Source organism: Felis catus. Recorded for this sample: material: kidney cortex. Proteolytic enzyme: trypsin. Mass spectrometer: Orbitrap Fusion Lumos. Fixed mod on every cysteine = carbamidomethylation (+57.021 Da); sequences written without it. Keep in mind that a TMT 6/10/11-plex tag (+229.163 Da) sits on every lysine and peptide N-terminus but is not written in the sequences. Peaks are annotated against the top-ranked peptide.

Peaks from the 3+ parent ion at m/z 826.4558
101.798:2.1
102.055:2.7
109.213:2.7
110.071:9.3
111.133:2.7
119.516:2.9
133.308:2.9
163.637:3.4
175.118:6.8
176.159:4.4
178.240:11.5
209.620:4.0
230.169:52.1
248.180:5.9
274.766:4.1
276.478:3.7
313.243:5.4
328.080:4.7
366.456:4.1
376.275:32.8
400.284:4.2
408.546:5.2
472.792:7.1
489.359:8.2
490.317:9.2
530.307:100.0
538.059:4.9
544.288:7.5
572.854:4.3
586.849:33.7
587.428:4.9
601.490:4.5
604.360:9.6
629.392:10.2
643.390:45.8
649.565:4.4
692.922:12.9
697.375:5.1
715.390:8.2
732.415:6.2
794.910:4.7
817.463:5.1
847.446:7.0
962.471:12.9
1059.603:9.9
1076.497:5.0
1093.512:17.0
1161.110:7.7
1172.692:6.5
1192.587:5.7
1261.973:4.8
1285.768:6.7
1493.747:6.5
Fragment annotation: y1 +K at 376.275, y2 +N at 490.317, y3 +N at 604.360, y4 +Q at 732.415, y5 +D at 847.446, y6 +D at 962.471, y7 +M at 1093.512, y8 +V at 1192.587, b1 +K at 587.428, b4 2+ +LED at 472.792, b5 +D at 1059.603, b5 2+ at 530.307, b6 +I at 1172.692, b6 2+ at 586.849, b7 +L at 1285.768, b7 2+ at 643.390, b8 2+ +V at 692.922, y4-NH3 at 715.390, y7-NH3 at 1076.497, E immonium at 102.055, tag ion at 230.169
Interpretation: KLEDDILVMDDQNNK (0.99)
Molecular formula: C98[13C]12H184N23[15N]3O35S | Precursor error: +0.2 ppm | Explained intensity: 70% | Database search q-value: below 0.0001 | Protein: Myosin heavy chain 11 (MYH11, A0ABI7XLU1) | Residues: 989-1003 | Species: Felis catus | Measured neutral mass: 2476.346 Da | Order taken from the database: L2-D4